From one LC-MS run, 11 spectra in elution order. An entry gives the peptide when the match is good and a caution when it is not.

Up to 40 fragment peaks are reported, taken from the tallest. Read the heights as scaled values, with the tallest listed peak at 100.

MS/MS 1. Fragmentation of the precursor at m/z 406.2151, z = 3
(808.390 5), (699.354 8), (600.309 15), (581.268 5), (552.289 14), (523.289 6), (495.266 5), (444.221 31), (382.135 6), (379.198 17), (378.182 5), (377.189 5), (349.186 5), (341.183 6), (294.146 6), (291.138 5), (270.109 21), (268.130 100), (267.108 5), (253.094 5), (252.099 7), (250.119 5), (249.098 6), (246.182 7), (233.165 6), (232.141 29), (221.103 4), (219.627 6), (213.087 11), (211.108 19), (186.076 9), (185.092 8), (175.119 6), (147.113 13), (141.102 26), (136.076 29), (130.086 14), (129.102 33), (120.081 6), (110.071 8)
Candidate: AKEHDLNYVK
Estimated probability: 99%
Peak labels: {"110.071": "Imm-H", "129.102": "y1-H2O", "130.086": "y1-NH3", "136.076": "Imm-Y", "147.113": "y1", "246.182": "y2", "291.138": "b5 2+", "523.289": "y4", "581.268": "b5", "808.390": "b7"}

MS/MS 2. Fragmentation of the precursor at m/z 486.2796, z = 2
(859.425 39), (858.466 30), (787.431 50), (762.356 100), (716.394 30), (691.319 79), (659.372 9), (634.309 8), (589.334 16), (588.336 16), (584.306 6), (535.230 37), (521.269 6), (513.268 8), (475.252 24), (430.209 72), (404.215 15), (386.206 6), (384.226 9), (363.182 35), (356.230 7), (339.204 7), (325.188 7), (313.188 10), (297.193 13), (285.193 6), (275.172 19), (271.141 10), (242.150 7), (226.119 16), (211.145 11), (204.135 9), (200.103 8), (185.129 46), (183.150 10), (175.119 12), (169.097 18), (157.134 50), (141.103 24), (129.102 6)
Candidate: IAAGALAEAGK
Estimated probability: 99%
Peak labels: {"129.102": "y1-H2O", "157.134": "a2", "185.129": "b2", "200.103": "internal-AAG", "204.135": "y2", "242.150": "internal-GAL", "271.141": "internal-AAGA", "275.172": "y3", "285.193": "a4", "313.188": "b4", "356.230": "a5", "384.226": "b5", "386.206": "y4-H2O", "404.215": "y4", "475.252": "y5", "588.336": "y6", "659.372": "y7", "716.394": "y8", "787.431": "y9", "858.466": "y10"}
Probable second peptide in the scan: IPAGVGDGMR (2+), giving y1 175.119, b2 211.145, b4 339.204, y3 363.182, y5 535.230, y7 691.319, y8 762.356

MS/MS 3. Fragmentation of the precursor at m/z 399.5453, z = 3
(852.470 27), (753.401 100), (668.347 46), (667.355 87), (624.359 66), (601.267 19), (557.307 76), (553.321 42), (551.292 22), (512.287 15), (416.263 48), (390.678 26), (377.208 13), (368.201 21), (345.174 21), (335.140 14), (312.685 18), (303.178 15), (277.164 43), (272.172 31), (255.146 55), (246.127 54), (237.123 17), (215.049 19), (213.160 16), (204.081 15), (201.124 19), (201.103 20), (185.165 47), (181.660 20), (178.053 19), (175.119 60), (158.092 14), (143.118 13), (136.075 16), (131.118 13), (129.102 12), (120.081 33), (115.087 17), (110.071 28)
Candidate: AC(+57.02)LVEAHLQR
Estimated probability: 99%
Peak labels: {"110.071": "Imm-H", "158.092": "y1-NH3", "175.119": "y1", "185.165": "internal-LV-CO", "204.081": "a2", "213.160": "internal-LV", "277.164": "y4 2+", "303.178": "y2", "312.685": "y5 2+", "368.201": "y6-H2O 2+", "377.208": "y6 2+", "416.263": "y3", "553.321": "y4", "624.359": "y5", "753.401": "y6", "852.470": "y7"}

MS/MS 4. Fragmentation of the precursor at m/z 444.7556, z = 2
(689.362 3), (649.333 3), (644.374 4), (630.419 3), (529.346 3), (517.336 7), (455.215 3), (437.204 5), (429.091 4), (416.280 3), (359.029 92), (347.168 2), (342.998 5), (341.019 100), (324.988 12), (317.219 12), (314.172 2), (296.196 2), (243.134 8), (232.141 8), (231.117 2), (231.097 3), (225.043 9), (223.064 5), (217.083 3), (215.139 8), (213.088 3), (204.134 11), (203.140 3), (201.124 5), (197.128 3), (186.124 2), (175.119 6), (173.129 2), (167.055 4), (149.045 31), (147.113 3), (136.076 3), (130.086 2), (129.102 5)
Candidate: EEITVIGK
Estimated probability: 90%
Peak labels: {"129.102": "y1-H2O", "130.086": "y1-NH3", "147.113": "y1", "186.124": "y2-H2O", "204.134": "y2", "231.097": "a2", "317.219": "y3", "455.215": "b4-H2O", "517.336": "y5", "630.419": "y6"}

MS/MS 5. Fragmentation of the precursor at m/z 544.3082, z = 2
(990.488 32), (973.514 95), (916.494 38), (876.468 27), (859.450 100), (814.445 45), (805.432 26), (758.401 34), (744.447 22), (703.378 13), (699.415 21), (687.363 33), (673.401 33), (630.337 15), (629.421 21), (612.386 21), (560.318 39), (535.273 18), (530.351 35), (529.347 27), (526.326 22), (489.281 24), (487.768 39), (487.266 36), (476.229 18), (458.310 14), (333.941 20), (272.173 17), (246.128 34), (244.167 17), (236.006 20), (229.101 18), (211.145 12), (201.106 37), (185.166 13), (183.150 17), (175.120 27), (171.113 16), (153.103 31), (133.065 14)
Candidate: AETLLAGAVSR
Estimated probability: 80%
Peak labels: {"175.120": "y1", "489.281": "y5", "560.318": "y6", "673.401": "y7"}

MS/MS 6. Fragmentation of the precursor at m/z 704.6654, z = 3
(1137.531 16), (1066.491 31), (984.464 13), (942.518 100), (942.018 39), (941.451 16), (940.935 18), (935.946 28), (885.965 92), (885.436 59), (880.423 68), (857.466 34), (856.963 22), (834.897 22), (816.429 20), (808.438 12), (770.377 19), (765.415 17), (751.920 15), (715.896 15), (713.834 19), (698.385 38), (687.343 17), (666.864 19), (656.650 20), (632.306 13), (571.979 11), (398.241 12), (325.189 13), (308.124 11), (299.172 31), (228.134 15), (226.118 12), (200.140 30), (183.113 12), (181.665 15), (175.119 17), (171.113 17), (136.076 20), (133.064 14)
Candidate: GSPTTELYFENC(+57.02)RIPGDR
Estimated probability: 90%
Peak labels: {"136.076": "Imm-Y", "175.119": "y1", "632.306": "y10 2+", "656.650": "y16 3+", "713.834": "y11 2+", "770.377": "y12 2+", "834.897": "b14 2+", "885.436": "y14 2+", "935.946": "y15 2+", "984.464": "y16 2+"}

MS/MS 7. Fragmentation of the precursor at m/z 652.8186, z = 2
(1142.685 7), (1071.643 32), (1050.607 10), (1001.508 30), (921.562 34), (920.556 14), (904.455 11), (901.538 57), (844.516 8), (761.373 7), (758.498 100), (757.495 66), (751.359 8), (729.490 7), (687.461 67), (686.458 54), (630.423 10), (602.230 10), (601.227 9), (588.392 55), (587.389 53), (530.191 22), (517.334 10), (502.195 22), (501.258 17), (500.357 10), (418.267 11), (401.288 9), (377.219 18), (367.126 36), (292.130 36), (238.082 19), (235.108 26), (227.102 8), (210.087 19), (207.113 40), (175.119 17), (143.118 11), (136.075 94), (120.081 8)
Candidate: ATMPSWDELVR
Estimated probability: 90%
Peak labels: {"175.119": "y1", "501.258": "y8 2+", "904.455": "y7", "1001.508": "y8"}
Probable second peptide in the scan: YAGIGDVIVATVK (2+), giving b2 235.108, b3 292.130, y4 418.267, y5 517.334, y7 729.490, y8 844.516, y9 901.538, y11 1071.643, y12 1142.685

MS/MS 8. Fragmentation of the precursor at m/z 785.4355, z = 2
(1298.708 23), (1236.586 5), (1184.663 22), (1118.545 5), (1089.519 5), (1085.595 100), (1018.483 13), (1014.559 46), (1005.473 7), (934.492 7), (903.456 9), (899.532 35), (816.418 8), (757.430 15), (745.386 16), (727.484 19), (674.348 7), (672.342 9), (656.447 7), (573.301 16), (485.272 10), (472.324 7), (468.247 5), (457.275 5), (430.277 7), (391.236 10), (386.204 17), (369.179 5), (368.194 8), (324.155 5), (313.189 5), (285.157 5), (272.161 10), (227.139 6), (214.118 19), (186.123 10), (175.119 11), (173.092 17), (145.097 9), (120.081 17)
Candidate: TAVNVADGDAALALLR
Estimated probability: 99%
Peak labels: {"145.097": "a2", "173.092": "b2", "175.119": "y1", "186.123": "internal-VN-CO", "214.118": "internal-VN", "272.161": "b3", "285.157": "internal-AVN", "313.189": "internal-VNV", "368.194": "b4-H2O", "369.179": "b4-NH3", "386.204": "b4", "457.275": "a5", "468.247": "b5-NH3", "472.324": "y4", "485.272": "b5", "656.447": "y6", "727.484": "y7", "899.532": "y9", "1014.559": "y10", "1085.595": "y11", "1184.663": "y12", "1298.708": "y13"}

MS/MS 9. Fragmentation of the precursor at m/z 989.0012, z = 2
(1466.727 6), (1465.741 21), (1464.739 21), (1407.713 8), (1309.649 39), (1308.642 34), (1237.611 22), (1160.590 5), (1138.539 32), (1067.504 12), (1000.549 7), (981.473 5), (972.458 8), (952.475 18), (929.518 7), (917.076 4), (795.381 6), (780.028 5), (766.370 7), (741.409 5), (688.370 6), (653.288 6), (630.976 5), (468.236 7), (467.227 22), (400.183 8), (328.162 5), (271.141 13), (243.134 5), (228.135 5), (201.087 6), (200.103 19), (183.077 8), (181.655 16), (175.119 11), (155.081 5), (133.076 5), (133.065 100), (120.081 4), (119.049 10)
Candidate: AQAELGVAVADSVLADYER
Estimated probability: 99%
Peak labels: {"175.119": "y1", "183.077": "b2-NH3", "200.103": "b2", "201.087": "internal-AE", "228.135": "internal-GVA", "243.134": "internal-EL", "271.141": "b3", "400.183": "b4", "467.227": "y3", "653.288": "y5", "766.370": "y6", "952.475": "y8", "1067.504": "y9", "1138.539": "y10", "1237.611": "y11", "1308.642": "y12", "1309.649": "y12 iso1", "1407.713": "y13", "1464.739": "y14", "1465.741": "y14 iso1"}

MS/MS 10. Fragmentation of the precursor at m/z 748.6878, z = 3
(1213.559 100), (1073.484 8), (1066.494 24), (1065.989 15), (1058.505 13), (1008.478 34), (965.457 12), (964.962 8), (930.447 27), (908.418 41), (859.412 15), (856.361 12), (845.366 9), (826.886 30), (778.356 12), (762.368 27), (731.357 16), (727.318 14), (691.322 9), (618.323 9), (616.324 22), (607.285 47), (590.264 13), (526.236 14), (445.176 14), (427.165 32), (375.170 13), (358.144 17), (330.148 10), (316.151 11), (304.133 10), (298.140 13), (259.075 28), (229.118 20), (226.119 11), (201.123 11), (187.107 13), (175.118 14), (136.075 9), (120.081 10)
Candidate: (-17.03)-QM(+15.99)VSVATAMIPFLEHDDANR
Estimated probability: 90%
Peak labels: {"120.081": "Imm-F", "175.118": "y1", "187.107": "internal-VS", "259.075": "b2", "304.133": "internal-TAM", "330.148": "a3", "358.144": "b3", "375.170": "internal-ATAM", "427.165": "b4-H2O", "445.176": "b4", "526.236": "b5-H2O", "607.285": "y10 2+", "727.318": "y6", "856.361": "y7", "1058.505": "y19-NH3 2+", "1213.559": "y10"}

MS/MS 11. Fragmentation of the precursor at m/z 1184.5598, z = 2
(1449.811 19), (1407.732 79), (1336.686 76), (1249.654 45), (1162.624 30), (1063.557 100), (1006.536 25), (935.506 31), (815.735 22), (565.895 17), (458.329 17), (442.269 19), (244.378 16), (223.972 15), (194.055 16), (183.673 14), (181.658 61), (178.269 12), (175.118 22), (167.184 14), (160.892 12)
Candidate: TDNDTWDLASSVGATATMIATAR
Estimated probability: 90%
Peak labels: {"175.118": "y1", "935.506": "y9", "1006.536": "y10", "1063.557": "y11", "1162.624": "y12", "1249.654": "y13", "1336.686": "y14", "1407.732": "y15"}

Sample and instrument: The origin of the sample is Mycobacterium tuberculosis H37Rv. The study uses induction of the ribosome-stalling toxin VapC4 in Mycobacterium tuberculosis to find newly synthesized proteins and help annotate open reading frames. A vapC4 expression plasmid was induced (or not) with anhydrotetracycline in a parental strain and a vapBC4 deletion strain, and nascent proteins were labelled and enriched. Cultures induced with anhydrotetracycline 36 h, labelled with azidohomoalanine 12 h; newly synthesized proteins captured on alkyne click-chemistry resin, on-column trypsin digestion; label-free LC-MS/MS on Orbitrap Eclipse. Proteins were proteolysed with trypsin. Acquisition was done on Orbitrap Eclipse.